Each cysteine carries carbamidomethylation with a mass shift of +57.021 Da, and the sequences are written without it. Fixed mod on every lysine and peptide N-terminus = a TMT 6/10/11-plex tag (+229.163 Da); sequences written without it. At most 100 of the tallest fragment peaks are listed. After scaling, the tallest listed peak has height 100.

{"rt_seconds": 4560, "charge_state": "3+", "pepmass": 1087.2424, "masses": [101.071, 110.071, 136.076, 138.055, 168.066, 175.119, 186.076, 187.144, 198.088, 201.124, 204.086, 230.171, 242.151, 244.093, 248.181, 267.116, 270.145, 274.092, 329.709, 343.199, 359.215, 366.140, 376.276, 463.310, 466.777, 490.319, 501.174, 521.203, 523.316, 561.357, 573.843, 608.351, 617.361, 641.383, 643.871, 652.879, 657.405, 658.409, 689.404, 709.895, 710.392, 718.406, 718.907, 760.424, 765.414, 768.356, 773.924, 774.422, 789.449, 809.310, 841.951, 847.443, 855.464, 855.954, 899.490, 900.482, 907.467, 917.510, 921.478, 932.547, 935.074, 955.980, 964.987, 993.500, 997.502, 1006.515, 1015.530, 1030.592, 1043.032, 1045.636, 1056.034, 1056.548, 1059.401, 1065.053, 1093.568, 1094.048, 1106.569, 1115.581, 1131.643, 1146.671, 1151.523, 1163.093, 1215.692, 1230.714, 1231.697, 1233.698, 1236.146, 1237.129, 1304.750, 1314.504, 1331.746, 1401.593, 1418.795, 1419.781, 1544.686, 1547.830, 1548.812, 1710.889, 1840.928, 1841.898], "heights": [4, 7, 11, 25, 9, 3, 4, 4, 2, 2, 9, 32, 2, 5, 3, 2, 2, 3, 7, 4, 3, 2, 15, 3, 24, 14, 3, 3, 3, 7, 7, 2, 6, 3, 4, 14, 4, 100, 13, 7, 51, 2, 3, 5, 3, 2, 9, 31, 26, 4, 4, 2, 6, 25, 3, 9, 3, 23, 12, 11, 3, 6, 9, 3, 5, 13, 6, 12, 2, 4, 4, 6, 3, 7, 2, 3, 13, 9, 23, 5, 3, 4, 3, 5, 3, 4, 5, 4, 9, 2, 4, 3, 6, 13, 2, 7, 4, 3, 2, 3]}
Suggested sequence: EKTDLTSAN(+0.98)QYMSTVTIQMPANK (confidence 99%)
Molecular formula: C132[13C]12H238N31[15N]3O46S2 | Calculated mass: 3258.7085 Da | Matched intensity: 77% | Measured neutral mass: 3258.705 Da
Ion assignments:
101.071	Imm-Q
136.076	Imm-Y
201.124	int. TV
230.171	cleaved tag
242.151	int. IQ
244.093	int. N(+0.98)Q
329.709	y4(2+)
343.199	int. TIQ
359.215	b1
376.276	y1
466.777	b4(2+)
490.319	y2
523.316	b5(2+)
561.357	y3
573.843	b6(2+)
608.351	b7-18(2+)
617.361	b7(2+)
641.383	y4-17
643.871	b8-18(2+)
652.879	b8(2+)
658.409	y4
709.895	y11(2+)
710.392	b9(2+)
765.414	b10-18(2+)
774.422	b10(2+)
789.449	y5
847.443	b11-17(2+)
855.954	b11(2+)
900.482	y6-17
917.510	y6
921.478	b12(2+)
932.547	b4
955.980	b13-18(2+)
964.987	b13(2+)
1006.515	b14-18(2+)
1030.592	y7
1045.636	b5
1056.034	b15-18(2+)
1056.548	b15-17(2+)
1065.053	b15(2+)
1106.569	b16-18(2+)
1115.581	b16(2+)
1131.643	y8
1146.671	b6
1163.093	b17-18(2+)
1215.692	b7-18
1230.714	y9
1233.698	b7
1236.146	b18(2+)
1304.750	b8
1331.746	y10
1418.795	y11
1419.781	b9
1547.830	b10
1710.889	b11
1840.928	y14

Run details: The sample was sourced from Canis lupus. Recorded for this sample: material: serum. The peptides come from proteins digested with trypsin. The instrument was Q Exactive.